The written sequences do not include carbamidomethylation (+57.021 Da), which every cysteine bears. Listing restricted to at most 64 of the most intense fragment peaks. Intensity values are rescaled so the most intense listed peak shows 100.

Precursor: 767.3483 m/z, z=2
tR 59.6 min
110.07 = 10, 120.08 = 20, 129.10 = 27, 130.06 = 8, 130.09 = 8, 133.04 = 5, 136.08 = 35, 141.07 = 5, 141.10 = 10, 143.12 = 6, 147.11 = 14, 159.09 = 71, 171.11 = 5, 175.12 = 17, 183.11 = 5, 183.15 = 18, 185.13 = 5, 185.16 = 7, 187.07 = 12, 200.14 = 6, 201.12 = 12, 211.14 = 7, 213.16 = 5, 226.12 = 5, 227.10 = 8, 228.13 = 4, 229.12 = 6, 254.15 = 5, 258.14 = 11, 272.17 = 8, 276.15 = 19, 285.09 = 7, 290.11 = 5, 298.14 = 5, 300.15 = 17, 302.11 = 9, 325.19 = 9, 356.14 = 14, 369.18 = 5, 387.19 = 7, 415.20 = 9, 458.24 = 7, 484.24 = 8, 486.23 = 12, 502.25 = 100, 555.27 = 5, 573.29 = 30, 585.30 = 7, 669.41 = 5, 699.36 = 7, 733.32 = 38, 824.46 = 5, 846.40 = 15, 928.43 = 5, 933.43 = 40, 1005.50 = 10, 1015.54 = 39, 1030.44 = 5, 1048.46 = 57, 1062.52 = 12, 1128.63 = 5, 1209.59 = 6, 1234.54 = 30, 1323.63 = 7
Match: ADIWDSLCAPEEK
Confidence in the match: high, 99%
Other possibilities: none close
PTMs: only the fixed ones | Calculated monoisotopic mass: 1532.6817 Da | Backbone bonds with an ion: 10 of 12 | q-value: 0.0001 | Measured neutral mass: 1532.682 Da
Annotation:
y4+	502.25
immonium W	159.09
y9+	1048.46
y8+	933.43
y6+	733.32
y10+	1234.54
y5+	573.29
y1-H2O+	129.10
y2+	276.15
b3+	300.15
y7+	846.40
int(PEE)	356.14
y1+	147.11
b4+	486.23
int(SL)	201.12
b2+	187.07
y2-H2O+	258.14
int(WD)	302.11
int(DIW)	415.20
y1-NH3+	130.09
y4-H2O+	484.24
int(PE)	227.10
y3-H2O+	387.19
a4+	458.24
int(DI)	229.12
int(SL-H2O)	183.11
y9-H2O+	1030.44
immonium C(cam)	133.04
int(APE)	298.14
y5-H2O+	555.27

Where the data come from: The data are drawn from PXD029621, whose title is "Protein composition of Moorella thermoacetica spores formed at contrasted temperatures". In terms of species, the sample is from Moorella thermoacetica ATCC 39073. For digestion, trypsin was used. Recorded with HCD fragmentation (instrument: Exactive Plus).